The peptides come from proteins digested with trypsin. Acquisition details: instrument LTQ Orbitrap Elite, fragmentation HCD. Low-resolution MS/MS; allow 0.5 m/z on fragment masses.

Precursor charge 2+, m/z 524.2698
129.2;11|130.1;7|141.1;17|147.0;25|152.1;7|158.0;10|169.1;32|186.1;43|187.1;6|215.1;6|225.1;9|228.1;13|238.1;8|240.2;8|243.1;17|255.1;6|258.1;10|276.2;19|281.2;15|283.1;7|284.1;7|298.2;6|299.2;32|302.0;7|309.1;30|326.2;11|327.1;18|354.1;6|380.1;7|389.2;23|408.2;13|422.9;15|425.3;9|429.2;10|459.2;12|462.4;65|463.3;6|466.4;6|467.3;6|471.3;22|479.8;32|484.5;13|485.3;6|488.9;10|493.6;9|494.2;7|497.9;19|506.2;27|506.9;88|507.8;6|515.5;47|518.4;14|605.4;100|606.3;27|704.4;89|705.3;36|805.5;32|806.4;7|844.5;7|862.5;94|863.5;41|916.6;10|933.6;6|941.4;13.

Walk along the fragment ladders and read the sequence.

The neutral mass of the precursor (m/z 524.2698, 2+) is 1046.525 Da.

Starting from water plus a proton (19.018), the y series reads from the C-terminus:
y1 147.0: +128.0 = K/Q
y2 276.2: +129.2 = E
y3 389.2: +113.0 = L/I
y4 518.4: +129.2 = E
y5 605.4: +87.0 = S
y6 704.4: +99.0 = V
y7 805.5: +101.1 = T
y8 862.5: +57.0 = G
From the end of the y ladder to the whole peptide (MH+): 185.0 = a gap that may be A + N, or G + K/Q (this step gives no order)

b-ion series, N-terminus onward, starting at 1.007 (a proton):
b2 186.1: +185.1 = a gap that may be A + N, or G + K/Q (this step gives no order)
b3 243.1: +57.0 = G

Result: [gap 185.1]GTVSELE(K/Q), incomplete where a mass is shown. Any L could be I.

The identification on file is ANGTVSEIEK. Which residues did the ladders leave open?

185.1 = AN (calculated 185.080)
Whole peptide: calculated 1046.524 Da, measured 1046.525.

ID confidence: 99%
Identified fragments:
| m/z | ion |
|---|---|
| 147.0 | y_1 |
| 276.2 | y_2 |
| 389.2 | y_3 |
| 518.4 | y_4 |
| 605.4 | y_5 |
| 704.4 | y_6 |
| 805.5 | y_7 |
| 862.5 | y_8 |
| 488.9 | y_9^2 |
| 186.1 | b_2 |
| 243.1 | b_3 |
| 129.2 | y_1-H2O |
| 258.1 | y_2-H2O |
| 844.5 | y_8-H2O |
| 422.9 | y_8-H2O^2 |
| 169.1 | b_2-NH3 |
| 225.1 | b_3-H2O |
| 326.2 | b_4-H2O |
| 327.1 | b_4-NH3 |
| 425.3 | b_5-H2O |
| 158.0 | a_2 |
| 215.1 | a_3 |
| 515.5 | precursor-H2O^2 |
| 606.3 | y_5 13C |
| 705.3 | y_6 13C |
| 806.4 | y_7 13C |
| 863.5 | y_8 13C |